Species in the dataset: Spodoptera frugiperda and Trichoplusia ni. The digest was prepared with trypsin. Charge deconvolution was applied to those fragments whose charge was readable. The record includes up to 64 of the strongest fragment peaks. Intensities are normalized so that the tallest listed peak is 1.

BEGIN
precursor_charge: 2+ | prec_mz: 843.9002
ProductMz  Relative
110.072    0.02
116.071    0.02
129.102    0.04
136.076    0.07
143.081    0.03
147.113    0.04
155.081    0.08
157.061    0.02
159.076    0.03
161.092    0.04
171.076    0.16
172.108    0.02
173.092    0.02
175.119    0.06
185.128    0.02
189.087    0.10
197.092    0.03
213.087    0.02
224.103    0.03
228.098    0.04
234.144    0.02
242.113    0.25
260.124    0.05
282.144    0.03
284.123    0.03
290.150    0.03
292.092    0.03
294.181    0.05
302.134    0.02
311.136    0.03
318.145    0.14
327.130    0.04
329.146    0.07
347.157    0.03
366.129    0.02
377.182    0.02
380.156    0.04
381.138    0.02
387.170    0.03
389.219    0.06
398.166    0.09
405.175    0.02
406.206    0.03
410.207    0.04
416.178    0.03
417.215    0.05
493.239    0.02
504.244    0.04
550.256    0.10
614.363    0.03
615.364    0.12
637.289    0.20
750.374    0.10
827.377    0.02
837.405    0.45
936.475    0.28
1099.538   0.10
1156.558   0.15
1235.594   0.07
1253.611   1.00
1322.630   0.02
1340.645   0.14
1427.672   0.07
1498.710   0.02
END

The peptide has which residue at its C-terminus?
Arginine, i.e. R.

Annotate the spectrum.
175.119: y1 +R
406.206: y4 +SGS
493.239: y5 +S
550.256: y6 +G
637.289: y7 +S
750.374: y8 +L
837.405: y9 +S
936.475: y10 +V
1099.538: y11 +Y
1156.558: y12 +G
1253.611: y13 +P
1340.645: y14 +S
1427.672: y15 +S
1498.710: y16 +A
189.087: b2 +ST
260.124: b3 +A
347.157: b4 +S
1235.594: y13-H2O
1322.630: y14-H2O
171.076: b2-H2O
242.113: b3-H2O
329.146: b4-H2O
416.178: b5-H2O
161.092: a2
155.081: int. PG
159.076: int. AS
173.092: int. TA
318.145: int. PGY
405.175: int. SPGY
417.215: int. PGYV
504.244: int. PGYVS
136.076: immonium Y

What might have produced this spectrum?
  STASSPGYVSLSGSSGSR (almost certain)

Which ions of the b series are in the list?
b2, b3 and b4.

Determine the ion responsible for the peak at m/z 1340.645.
The m/z 1340.645 peak is y14, meaning the last 14 residues (SPGYVSLSGSSGSR), charge 1+.